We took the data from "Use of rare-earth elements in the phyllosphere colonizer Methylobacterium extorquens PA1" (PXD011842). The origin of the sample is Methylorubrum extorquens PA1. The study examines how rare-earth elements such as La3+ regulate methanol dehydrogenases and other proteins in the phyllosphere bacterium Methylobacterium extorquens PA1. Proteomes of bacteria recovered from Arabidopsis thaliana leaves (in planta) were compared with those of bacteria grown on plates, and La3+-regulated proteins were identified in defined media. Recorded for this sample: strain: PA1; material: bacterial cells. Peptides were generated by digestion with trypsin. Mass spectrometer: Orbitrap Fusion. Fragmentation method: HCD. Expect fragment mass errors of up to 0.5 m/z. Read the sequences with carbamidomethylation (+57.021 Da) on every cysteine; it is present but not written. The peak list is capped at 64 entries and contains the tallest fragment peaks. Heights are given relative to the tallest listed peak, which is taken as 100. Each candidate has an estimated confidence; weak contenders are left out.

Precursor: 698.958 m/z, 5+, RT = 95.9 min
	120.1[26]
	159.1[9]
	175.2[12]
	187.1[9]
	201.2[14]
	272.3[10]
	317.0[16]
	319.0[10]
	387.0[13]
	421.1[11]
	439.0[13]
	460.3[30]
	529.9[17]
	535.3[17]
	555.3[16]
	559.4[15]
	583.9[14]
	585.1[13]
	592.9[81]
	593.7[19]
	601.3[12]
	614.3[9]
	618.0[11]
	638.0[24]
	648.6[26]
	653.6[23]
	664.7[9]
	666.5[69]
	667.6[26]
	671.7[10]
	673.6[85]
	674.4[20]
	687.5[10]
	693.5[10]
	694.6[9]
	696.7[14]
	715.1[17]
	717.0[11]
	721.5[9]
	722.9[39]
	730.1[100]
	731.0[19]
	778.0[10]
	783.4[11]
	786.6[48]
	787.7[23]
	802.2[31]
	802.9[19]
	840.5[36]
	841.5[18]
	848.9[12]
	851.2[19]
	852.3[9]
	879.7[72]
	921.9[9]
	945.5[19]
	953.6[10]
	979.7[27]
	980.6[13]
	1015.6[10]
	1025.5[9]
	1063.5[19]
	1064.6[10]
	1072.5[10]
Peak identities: 175.2 [y1]; 460.3 [y4]; 559.4 [y5]; 783.4 [y7]; 840.5 [y8]; 953.6 [y9]; 592.9 [y12^2+]; 666.5 [y13^2+]; 722.9 [y14^2+]; 802.2 [y16^2+]; 317.0 [b3]; 1063.5 [b10]; 638.0 [b12^2+]; 673.6 [b13^2+]; 730.1 [b14^2+]; 786.6 [b15^2+]; 851.2 [b16^2+]; 879.7 [b17^2+]; 945.5 [b18^2+]; 979.7 [b19-H2O^2+]; 120.1 [imm. F]; 841.5 [y8 iso1]; 1064.6 [b10 iso1]
Interpretation: SNDAHARPVDPNALIEGMSALFGSSLGSHVSVVR 99%
Mods: none
Monoisotopic mass: 3489.7423 Da
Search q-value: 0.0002
Precursor neutral mass: 3489.754 Da
Residues whose order the peaks leave open: S1-D3, A4-D10, P11-N12, S19-A20, G23-S25, S28-H29, S31-V33